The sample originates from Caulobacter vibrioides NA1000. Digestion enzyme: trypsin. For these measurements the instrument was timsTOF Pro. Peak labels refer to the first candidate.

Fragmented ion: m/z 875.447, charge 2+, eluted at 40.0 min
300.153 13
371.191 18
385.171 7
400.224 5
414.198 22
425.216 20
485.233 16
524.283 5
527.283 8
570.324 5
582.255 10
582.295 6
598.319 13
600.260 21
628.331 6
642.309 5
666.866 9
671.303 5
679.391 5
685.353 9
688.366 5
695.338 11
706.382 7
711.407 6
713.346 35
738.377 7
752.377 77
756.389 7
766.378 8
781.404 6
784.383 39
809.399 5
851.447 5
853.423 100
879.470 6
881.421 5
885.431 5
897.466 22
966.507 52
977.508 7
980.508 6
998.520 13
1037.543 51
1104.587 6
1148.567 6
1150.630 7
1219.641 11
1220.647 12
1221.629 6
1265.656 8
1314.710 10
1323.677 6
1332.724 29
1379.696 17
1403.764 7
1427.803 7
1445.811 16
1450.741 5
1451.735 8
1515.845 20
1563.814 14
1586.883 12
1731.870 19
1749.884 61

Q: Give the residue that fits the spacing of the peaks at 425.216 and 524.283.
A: The residue mass of valine (V) is 99.068, which matches the gap of 99.067.

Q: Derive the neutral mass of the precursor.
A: The value is 1748.879 Da, the product of (m/z − 1.00728) and 2.

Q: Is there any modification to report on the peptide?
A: No, none.

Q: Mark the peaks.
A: 425.216: y(3) +SYR; 524.283: y(4) +V; 752.377: y(6) +PM; 853.423: y(7) +T; 966.507: y(8) +I; 1037.543: y(9) +A; 1150.630: y(10) +L; 1265.656: y(11) +D; 1379.696: y(13) +GG; 1450.741: y(14) +A; 1563.814: y(15) +L; 300.153: b(3) +GEL; 371.191: b(4) +A; 485.233: b(6) +GG; 600.260: b(7) +D; 713.346: b(8) +L; 784.383: b(9) +A; 897.466: b(10) +I; 998.520: b(11) +T; 582.255: b(7)-H2O; 695.338: b(8)-H2O; 766.378: b(9)-H2O; 980.508: b(11)-H2O; 685.353: a(8); 756.389: a(9); 1749.884: precursor; 1451.735: y(14) 13C

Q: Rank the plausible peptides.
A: GELAGGDLAITPMVSYR (99%)

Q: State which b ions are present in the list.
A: b3, b4, b6, b7, b8, b9, b10 and b11.

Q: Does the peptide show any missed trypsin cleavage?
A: Missed cleavages: none.

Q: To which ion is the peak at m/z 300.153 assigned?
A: At m/z 300.153: b(3), corresponding to the first 3 residues (GEL), charge 1+.